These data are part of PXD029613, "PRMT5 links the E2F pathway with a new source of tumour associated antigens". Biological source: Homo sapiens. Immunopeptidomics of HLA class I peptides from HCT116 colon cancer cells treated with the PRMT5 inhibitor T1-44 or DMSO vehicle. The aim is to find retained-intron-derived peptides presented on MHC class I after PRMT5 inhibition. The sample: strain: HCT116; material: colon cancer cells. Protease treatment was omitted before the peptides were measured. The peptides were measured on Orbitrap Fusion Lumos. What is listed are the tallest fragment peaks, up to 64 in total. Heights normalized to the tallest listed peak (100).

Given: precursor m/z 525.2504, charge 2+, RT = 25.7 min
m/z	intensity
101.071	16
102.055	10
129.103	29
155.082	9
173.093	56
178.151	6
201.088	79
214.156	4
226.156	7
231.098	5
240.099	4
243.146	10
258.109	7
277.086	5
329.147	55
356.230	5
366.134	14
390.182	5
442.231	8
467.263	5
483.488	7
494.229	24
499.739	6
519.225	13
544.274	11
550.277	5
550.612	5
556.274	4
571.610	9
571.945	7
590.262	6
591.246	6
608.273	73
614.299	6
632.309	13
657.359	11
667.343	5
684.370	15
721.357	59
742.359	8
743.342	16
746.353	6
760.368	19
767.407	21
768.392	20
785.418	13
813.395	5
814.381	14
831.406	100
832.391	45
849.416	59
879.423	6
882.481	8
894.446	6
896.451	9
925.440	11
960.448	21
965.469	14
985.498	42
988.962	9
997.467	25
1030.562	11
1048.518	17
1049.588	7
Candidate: AEQINKM(ox)EA 0.99
Modifications: oxidation on M7 | Calculated mass: 1048.4859 Da | Mass error: +0.3 ppm | Explained intensity: 69% | Species: Homo sapiens | Observed mass: 1048.486 Da
Marked peaks: 831.406 = b7, 201.088 = b2, 608.273 = y5, 721.357 = y6, 849.416 = y7, 173.093 = a2, 329.147 = b3, 832.391 = y7-NH3, 494.229 = y4, 960.448 = b8, 767.407 = b7-CH4SO, 101.071 = imm. Q, 684.370 = b6, 366.134 = y3, 814.381 = b7-NH3, 785.418 = y7-CH4SO, 519.225 = internal NKM(ox)E, 544.274 = y5-CH4SO, 657.359 = y6-CH4SO, 102.055 = imm. E, 243.146 = internal NK, 896.451 = b8-CH4SO, 442.231 = b4, 258.109 = internal EQ, 590.262 = y5-H2O, 591.246 = y5-NH3, 667.343 = b6-NH3, 390.182 = internal NKM(ox), 356.230 = internal INK, 813.395 = b7-H2O, 277.086 = internal M(ox)E, 556.274 = b5, 240.099 = internal EQ-H2O